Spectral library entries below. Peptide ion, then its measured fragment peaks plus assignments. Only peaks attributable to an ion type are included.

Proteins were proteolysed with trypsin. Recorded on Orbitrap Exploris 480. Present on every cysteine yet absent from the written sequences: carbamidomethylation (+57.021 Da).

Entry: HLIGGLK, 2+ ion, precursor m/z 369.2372
pico 110.071 intens. 72 <imm H>
pico 129.102 intens. 100 <y1-H2O>
pico 130.086 intens. 36 <y1-NH3>
pico 147.113 intens. 38 <y1>
pico 223.155 intens. 35 <a2>
pico 228.134 intens. 8 <internal IGG>
pico 242.187 intens. 2 <y2-H2O>
pico 251.151 intens. 38 <b2>
pico 260.197 intens. 10 <y2>
pico 317.218 intens. 5 <y3>
pico 341.217 intens. 6 <internal LIGG>
pico 346.224 intens. 10 <b3-H2O>
pico 364.234 intens. 6 <b3>
pico 374.240 intens. 17 <y4>
pico 421.255 intens. 2 <b4>
pico 450.282 intens. 8 <a5>
pico 478.277 intens. 32 <b5>
pico 487.324 intens. 36 <y5>
pico 563.366 intens. 14 <a6>
pico 591.362 intens. 8 <b6>
pico 600.407 intens. 35 <y6>
pico 737.469 intens. 43 <precursor>
Posterior probability: 99%

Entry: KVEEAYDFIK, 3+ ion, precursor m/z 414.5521
pico 120.081 intens. 33 <imm F>
pico 129.102 intens. 22 <y1-H2O>
pico 130.086 intens. 11 <y1-NH3>
pico 136.076 intens. 100 <imm Y>
pico 147.113 intens. 25 <y1>
pico 200.176 intens. 2 <a2>
pico 201.124 intens. 4 <internal VE-CO>
pico 207.113 intens. 3 <internal AY-CO>
pico 210.160 intens. 2 <b2-H2O>
pico 211.144 intens. 2 <b2-NH3>
pico 228.171 intens. 4 <b2>
pico 229.119 intens. 2 <internal VE>
pico 233.165 intens. 8 <internal FI-CO>
pico 235.108 intens. 14 <internal AY>
pico 241.082 intens. 2 <internal EE-H2O>
pico 242.187 intens. 2 <y2-H2O>
pico 251.103 intens. 1 <internal YD-CO>
pico 259.093 intens. 2 <internal EE>
pico 260.197 intens. 16 <y2>
pico 261.160 intens. 2 <internal FI>
pico 263.103 intens. 14 <internal DF>
pico 279.098 intens. 10 <internal YD>
pico 312.119 intens. 2 <internal EEA-H2O>
pico 330.129 intens. 5 <internal EEA>
pico 339.202 intens. 5 <b3-H2O>
pico 350.134 intens. 2 <internal AYD>
pico 357.213 intens. 8 <b3>
pico 358.161 intens. 2 <internal VEE>
pico 376.186 intens. 3 <internal DFI>
pico 407.265 intens. 17 <y3>
pico 426.166 intens. 12 <internal YDF>
pico 429.200 intens. 1 <internal VEEA>
pico 458.262 intens. 4 <a4>
pico 468.246 intens. 6 <b4-H2O>
pico 486.256 intens. 17 <b4>
pico 504.282 intens. 3 <y4-H2O>
pico 505.265 intens. 1 <y4-NH3>
pico 522.292 intens. 48 <y4>
pico 529.298 intens. 9 <a5>
pico 539.285 intens. 9 <b5-H2O>
pico 557.293 intens. 22 <b5>
pico 685.355 intens. 24 <y5>
pico 756.393 intens. 3 <y6>
pico 835.377 intens. 1 <b7>
Posterior probability: 99%